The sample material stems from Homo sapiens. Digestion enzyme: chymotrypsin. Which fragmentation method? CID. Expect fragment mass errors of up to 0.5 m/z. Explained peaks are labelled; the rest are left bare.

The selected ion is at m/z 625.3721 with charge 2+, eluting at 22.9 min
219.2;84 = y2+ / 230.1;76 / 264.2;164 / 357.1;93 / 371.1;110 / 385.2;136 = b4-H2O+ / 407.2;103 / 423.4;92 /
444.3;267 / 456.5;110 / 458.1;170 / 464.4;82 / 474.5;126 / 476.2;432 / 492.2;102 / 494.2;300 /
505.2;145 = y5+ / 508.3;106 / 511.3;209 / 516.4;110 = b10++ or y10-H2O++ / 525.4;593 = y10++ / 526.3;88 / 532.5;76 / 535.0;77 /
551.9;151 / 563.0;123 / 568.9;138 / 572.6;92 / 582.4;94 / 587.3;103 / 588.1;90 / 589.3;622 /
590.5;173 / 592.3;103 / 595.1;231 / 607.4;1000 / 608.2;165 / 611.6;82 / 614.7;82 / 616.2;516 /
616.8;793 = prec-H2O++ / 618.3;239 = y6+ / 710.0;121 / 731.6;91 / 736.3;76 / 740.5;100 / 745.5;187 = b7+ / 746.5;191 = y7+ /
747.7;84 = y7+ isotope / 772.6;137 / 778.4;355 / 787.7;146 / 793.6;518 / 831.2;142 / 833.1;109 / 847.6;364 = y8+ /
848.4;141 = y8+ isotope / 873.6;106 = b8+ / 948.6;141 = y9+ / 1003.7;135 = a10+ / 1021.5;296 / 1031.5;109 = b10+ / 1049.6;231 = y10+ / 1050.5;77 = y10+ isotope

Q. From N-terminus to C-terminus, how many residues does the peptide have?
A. It contains 12 residues.

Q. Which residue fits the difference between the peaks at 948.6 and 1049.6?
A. The peaks are 101.0 apart, matching threonine (T) with residue mass 101.0.

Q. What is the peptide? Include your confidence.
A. SITTTKIKGTSL (0.99)

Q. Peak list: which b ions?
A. b7, b8 and b10.

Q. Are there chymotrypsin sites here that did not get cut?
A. None present.

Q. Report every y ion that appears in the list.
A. y2, y5, y6, y7, y8, y9 and y10.